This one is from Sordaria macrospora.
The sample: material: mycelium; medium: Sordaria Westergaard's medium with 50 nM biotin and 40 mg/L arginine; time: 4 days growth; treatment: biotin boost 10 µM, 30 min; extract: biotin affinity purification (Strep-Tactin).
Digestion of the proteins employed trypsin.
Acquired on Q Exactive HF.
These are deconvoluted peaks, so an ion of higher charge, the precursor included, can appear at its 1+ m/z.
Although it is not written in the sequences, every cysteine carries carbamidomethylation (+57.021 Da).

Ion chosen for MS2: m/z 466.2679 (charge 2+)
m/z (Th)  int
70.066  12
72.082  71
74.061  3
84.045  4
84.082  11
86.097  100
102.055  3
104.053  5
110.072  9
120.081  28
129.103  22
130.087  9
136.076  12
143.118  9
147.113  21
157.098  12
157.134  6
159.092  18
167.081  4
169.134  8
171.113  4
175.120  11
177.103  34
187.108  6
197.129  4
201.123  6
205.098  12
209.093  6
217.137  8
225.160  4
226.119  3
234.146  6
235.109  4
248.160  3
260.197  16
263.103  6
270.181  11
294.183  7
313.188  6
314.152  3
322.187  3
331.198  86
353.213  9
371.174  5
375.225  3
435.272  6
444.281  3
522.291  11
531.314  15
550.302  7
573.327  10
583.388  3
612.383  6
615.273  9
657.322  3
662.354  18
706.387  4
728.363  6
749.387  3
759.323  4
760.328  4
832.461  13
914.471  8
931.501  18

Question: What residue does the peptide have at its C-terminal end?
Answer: Lysine [K].

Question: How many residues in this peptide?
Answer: 9 residues.

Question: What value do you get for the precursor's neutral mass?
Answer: 930.521 Da, calculated as (m/z − 1.00728) × 2.

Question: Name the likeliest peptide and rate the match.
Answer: VGLMSIPSK
Estimated confidence: confident

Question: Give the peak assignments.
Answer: immonium L/I 86.097; y3+ 331.198; immonium V 72.082; a2+ 129.103; y1+ 147.113; y6+ 662.354; y5+ 531.314; y8+ 832.461; immonium P 70.066; b2+ 157.098; b3+ 270.181; immonium K-NH3 84.082; internal GL-CO 143.118; y1-NH3+ 130.087; internal SI 201.123; y3-H2O+ 313.188; y2+ 234.146; immonium M 104.053; internal GL 171.113; y4+ 444.281

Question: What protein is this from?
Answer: Eukaryotic translation initiation factor 3 subunit B (PRT1, A0A8S9A3D2), residues 371 to 379.

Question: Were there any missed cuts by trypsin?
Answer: It has none.

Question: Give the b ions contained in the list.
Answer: b2 and b3.